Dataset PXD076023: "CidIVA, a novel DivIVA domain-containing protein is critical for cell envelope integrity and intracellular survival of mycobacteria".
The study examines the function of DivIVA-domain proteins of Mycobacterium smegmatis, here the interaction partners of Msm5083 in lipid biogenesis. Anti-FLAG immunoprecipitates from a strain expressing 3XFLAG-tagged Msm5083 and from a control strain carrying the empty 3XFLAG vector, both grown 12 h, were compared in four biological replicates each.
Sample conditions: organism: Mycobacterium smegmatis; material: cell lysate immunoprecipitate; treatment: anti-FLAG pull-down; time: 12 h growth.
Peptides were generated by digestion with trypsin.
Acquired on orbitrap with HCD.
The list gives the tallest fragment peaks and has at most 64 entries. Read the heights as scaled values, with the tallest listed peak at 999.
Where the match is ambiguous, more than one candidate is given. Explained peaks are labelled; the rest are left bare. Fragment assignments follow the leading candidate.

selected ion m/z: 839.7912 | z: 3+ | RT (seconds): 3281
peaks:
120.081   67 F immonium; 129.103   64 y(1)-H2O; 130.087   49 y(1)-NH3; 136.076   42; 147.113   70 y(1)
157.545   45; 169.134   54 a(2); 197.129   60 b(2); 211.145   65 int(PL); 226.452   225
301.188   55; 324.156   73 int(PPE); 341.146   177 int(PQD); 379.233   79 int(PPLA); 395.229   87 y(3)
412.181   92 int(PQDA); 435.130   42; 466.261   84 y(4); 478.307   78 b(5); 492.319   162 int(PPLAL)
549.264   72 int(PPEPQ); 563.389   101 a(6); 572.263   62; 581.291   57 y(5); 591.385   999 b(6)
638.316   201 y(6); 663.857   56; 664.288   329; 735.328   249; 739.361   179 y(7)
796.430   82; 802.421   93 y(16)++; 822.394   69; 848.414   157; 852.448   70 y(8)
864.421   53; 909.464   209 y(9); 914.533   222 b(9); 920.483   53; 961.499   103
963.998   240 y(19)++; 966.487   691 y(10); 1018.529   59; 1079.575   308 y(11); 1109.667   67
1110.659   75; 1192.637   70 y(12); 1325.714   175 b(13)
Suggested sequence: VPPLALPPEPQDAILGGLTGDAFTK
Confidence: 99%
Other contenders: none
Chemical formula: C116H185N27O35 | Calculated monoisotopic mass: 2516.3526 Da | Precursor mass error: -0.3 ppm | Matched intensity: 73% | Residues the ladder does not order: V1-P2, P3-A5, P7-E9, P10-A13, F23-T24